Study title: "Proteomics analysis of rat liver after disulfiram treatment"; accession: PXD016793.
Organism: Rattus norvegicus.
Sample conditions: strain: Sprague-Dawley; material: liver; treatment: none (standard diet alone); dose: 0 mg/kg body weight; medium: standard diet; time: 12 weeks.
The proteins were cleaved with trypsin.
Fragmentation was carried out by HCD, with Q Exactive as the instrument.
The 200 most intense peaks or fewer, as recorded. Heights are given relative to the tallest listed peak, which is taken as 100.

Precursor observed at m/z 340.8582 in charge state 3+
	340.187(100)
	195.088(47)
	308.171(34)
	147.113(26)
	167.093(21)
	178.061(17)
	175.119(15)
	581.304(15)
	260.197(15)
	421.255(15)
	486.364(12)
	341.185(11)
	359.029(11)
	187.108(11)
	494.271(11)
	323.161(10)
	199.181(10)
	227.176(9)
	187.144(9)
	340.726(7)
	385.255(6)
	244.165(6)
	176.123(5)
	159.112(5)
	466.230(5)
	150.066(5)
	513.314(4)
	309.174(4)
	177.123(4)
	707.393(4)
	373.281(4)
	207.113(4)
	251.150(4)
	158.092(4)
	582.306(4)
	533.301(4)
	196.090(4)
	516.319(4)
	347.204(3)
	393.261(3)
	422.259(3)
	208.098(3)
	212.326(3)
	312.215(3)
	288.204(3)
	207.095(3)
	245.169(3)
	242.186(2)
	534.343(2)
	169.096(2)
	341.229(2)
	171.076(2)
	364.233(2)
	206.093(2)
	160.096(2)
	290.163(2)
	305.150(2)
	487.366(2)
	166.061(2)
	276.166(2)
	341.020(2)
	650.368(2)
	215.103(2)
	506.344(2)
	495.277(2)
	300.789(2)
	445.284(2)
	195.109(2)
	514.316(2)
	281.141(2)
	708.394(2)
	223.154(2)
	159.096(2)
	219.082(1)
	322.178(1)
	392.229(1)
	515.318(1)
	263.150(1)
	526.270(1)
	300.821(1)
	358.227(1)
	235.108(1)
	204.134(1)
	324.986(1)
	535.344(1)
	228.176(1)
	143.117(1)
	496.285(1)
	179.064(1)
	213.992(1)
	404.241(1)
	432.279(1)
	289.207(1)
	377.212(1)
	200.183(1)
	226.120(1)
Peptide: VDVGHQPLR - 90%
Modified residues: none
Share of listed intensity explained: 9%
Backbone bonds with an ion: 7 of 8
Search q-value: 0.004
Taxon: Rattus norvegicus
Measured neutral mass: 1019.553 Da
Residues the ladder does not order: V1-D2
Marked peaks: y1-NH3 = 158.092 | y1 = 175.119 | a2 = 187.108 | b2 = 215.103 | y2 = 288.204 | y2 M+1 = 289.207 | y3 = 385.255 | y4 = 513.314 | y4 M+1 = 514.316 | y5 = 650.368 | y6 = 707.393 | y6 M+1 = 708.394